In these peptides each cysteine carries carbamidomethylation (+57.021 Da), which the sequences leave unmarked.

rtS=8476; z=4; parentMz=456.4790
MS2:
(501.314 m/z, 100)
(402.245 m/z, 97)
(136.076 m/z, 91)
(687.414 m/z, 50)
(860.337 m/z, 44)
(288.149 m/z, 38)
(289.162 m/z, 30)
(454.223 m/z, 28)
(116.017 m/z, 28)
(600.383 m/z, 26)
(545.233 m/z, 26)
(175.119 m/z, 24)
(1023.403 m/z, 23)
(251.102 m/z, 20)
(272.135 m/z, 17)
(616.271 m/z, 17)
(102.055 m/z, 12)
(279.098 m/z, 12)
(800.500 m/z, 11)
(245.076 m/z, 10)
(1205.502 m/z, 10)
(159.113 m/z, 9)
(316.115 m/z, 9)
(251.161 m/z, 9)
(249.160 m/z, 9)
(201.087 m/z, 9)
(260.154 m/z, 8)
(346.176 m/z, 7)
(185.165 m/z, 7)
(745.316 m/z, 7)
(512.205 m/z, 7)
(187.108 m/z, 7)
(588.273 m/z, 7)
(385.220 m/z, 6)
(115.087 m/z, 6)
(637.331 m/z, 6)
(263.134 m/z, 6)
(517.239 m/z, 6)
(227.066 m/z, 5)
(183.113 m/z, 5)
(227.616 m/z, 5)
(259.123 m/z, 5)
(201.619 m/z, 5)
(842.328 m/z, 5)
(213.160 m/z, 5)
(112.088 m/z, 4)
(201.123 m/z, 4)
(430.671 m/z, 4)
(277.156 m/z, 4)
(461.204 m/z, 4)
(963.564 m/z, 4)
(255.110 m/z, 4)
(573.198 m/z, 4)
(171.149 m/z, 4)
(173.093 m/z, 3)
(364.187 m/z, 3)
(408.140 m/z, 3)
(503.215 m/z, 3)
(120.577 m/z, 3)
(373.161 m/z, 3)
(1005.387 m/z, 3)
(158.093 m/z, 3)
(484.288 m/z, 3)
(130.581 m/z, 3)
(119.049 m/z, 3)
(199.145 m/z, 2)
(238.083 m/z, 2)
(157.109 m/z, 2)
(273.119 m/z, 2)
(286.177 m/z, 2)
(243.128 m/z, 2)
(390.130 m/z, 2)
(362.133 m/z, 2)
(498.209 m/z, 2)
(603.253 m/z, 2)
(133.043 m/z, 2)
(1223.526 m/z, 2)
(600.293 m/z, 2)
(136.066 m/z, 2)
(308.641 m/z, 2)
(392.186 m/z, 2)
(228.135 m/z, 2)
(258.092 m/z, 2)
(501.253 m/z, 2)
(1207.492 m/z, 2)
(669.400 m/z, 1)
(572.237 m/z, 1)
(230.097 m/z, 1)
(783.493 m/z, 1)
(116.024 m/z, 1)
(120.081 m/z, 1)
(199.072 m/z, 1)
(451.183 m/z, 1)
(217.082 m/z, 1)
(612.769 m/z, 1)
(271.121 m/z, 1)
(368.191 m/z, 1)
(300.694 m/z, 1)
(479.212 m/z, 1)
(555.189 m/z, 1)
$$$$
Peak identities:
mz,ion
175.119,y1 +R
289.162,y2 +N
402.245,y3 +L
501.314,y4 +V
251.161,y4++
600.383,y5 +V
300.694,y5++
687.414,y6 +S
800.500,y7 +L
963.564,y8 +Y
288.149,b2 +RM
545.233,b4 +PC
273.119,b4++
616.271,b5 +A
308.641,b5++
745.316,b6 +E
373.161,b6++
860.337,b7 +D
430.671,b7++
1023.403,b8 +Y
512.205,b8++
1223.526,b10 +LS
157.109,y1-H2O
158.093,y1-NH3
272.135,y2-NH3
385.220,y3-NH3
484.288,y4-NH3
669.400,y6-H2O
271.121,b2-NH3
136.066,b2-NH3++
842.328,b7-H2O
1005.387,b8-H2O
1205.502,b10-H2O
603.253,b10-H2O++
260.154,a2
517.239,a4
588.273,a5
159.113,SV-CO internal
171.149,VV-CO internal
173.093,AE-CO internal
183.113,LS-H2O internal
185.165,VL-CO internal
187.108,SV internal
199.145,VV internal
201.087,AE internal
201.123,LS internal
213.160,VL internal
217.082,ED-CO internal
227.066,ED-H2O internal
228.135,LN internal
230.097,PC-CO internal
245.076,ED internal
249.160,YL-CO internal
251.102,DY-CO internal
258.092,PC internal
277.156,YL internal
279.098,DY internal
286.177,SVV internal
316.115,AED internal
346.176,YLS-H2O internal
364.187,YLS internal
390.130,EDY-H2O internal
408.140,EDY internal
479.212,DYLS internal
573.198,PCAED internal
102.055,imm(E)
112.088,imm(R-NH3)
133.043,imm(C(cam))
136.076,imm(Y)
Possible peptides:
  RMPCAEDYLSVVLNR (prob. 99%)
Modifications: only the fixed ones
Chemical formula: C77H127N23O24S2
Monoisotopic mass: 1821.8866 Da
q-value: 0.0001
Residues the ladder does not order: R1-M2, P3-C4

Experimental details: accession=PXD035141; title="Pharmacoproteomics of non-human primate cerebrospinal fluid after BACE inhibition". Material from Macaca mulatta was analysed. The sample: material: cerebrospinal fluid. Protein cleavage by trypsin. Instrument and fragmentation method: Q Exactive, HCD.